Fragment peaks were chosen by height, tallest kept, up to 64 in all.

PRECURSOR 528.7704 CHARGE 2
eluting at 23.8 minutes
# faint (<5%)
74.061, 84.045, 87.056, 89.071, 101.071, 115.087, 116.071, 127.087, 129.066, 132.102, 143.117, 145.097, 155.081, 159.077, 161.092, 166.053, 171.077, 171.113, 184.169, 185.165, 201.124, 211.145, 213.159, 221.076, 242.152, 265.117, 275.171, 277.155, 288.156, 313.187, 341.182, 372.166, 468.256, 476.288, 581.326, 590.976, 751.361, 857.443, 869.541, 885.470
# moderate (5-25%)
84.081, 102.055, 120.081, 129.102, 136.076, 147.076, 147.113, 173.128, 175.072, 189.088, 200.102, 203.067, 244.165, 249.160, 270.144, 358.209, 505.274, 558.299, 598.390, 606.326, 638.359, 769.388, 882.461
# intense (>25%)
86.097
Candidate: SSLYTFNPK [secure]
PTMs: none
Chemical formula: C49H73N11O15
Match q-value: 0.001
Protein match: Calcium homeostasis modulator protein 6 (CALHM6, Q5R3K3)
Position in protein: 261-269
Protein's organism: Homo sapiens
Fragment assignments:
  74.06 Imm-T
  84.08 Imm-K-NH3
  86.10 Imm-L/I
  87.06 Imm-N
  120.08 Imm-F
  129.10 y1-H2O
  136.08 Imm-Y
  147.08 a2
  147.11 y1
  173.13 internal SL-CO
  175.07 b2
  201.12 internal SL
  244.17 y2
  249.16 internal LY-CO
  265.12 internal YT
  270.14 b3-H2O
  277.16 internal LY
  288.16 b3
  341.18 y3-NH3
  358.21 y3
  505.27 y4
  606.33 y5
  769.39 y6
  882.46 y7

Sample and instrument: Source organism: Homo sapiens. The peptides went into the measurement without being digested by a protease. Instrument used: Q Exactive HF.